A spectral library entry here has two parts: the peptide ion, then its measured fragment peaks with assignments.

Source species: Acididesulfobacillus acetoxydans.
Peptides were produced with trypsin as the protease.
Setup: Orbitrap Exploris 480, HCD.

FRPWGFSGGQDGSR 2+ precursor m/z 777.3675
107.909(4)
110.072(9)
112.088(5) [immonium R-NH3]
115.087(4)
120.082(11) [immonium F]
129.103(24)
136.077(6)
158.093(7) [y1-NH3]
175.120(19) [y1]
185.103(5)
201.124(5)
225.293(4)
226.119(5)
245.129(6) [y2-NH3]
249.161(7)
256.145(9) [internal PW-CO]
284.140(7) [internal PW]
287.152(67) [b2-NH3]
288.203(5)
302.148(4) [y3-NH3]
304.179(52) [b2]
319.174(100) [y3]
417.171(5) [y4-NH3]
433.951(4)
444.269(5)
492.236(5)
499.114(4)
587.310(5) [b4]
625.784(37) [y12 2+]
644.328(5) [b5]
676.304(7) [y7]
695.329(6) [y13-NH3 2+]
704.338(5)
749.397(6)
759.370(16)
762.371(10)
763.334(9) [y8]
768.363(35) [precursor-H2O 2+]
768.864(38) [precursor-NH3 2+]
769.355(19)
791.405(6) [b6]
879.441(5)
910.403(6) [y9]
932.390(5)
965.174(4)
967.437(15) [y10]
968.424(5)
1022.563(5)
1120.532(6) [b10]
1121.560(5)
1163.561(8)
1164.543(6)
1233.544(7) [y12-NH3]
1235.564(86) [b11]
1250.563(100) [y12]
1380.636(5)
1397.627(7)
ID confidence: near certain

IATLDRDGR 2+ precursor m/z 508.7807
101.071(10)
110.072(5)
112.088(8) [immonium R-NH3]
115.088(4)
129.103(7)
145.062(5)
157.135(17) [a2]
158.094(6) [y1-NH3]
175.120(36) [y1]
185.130(16) [b2]
187.108(10)
232.142(100) [y2]
252.140(37) [y4 2+]
259.142(7)
286.178(5) [b3]
329.169(5)
377.700(7)
416.720(12) [y7 2+]
427.762(4)
429.224(6)
430.224(7)
452.238(15) [y8 2+]
478.773(4)
486.298(9)
486.782(9)
490.781(6)
491.274(17)
491.767(5)
493.296(5)
499.297(18)
499.785(43)
500.276(16)
503.270(5) [y4]
520.277(5)
585.371(15)
586.378(23)
587.380(30)
601.272(14) [y5-NH3]
640.367(6)
688.405(6)
712.440(6)
713.438(11)
714.343(8)
725.451(4)
726.463(8)
739.433(9)
740.438(14)
741.429(5)
754.385(7)
772.397(5)
785.419(95) [b7]
797.462(6)
813.491(6)
815.406(25) [y7-NH3]
823.465(4)
832.442(4)
840.483(6)
841.480(14)
842.456(8)
843.437(5)
859.488(6)
860.458(13)
886.444(23) [y8-NH3]
887.436(8)
ID confidence: near certain

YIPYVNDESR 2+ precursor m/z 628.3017
104.053(9)
120.081(30)
129.103(27)
130.066(4)
130.087(6)
136.076(100) [immonium Y]
143.119(4)
147.114(13)
159.093(8)
170.061(4)
171.114(4)
201.089(5)
233.130(21)
240.135(4)
242.151(4)
244.096(6)
249.161(31) [a2]
258.162(12)
261.125(13)
263.105(4)
277.157(5) [b2]
283.146(80)
311.140(15)
374.243(4)
391.197(4) [y3]
426.163(9)
440.217(4)
471.259(4)
488.285(18)
490.230(52) [y8 2+]
514.807(5)
574.270(6)
601.369(15)
620.269(23) [y5]
641.338(6)
687.350(10)
700.329(4)
702.421(24)
705.859(6)
719.335(38) [y6]
732.367(4)
740.876(12)
741.376(15)
786.418(4)
790.407(6)
790.910(7)
813.457(9)
825.928(5)
826.427(11)
830.477(14)
861.443(7)
861.949(12)
882.403(27) [y7]
927.500(6)
928.484(14)
939.455(5)
945.505(73)
968.492(6)
969.476(14)
979.454(65) [y8]
1051.517(4)
1068.519(6)
1092.577(17)
1152.563(6)
ID confidence: very likely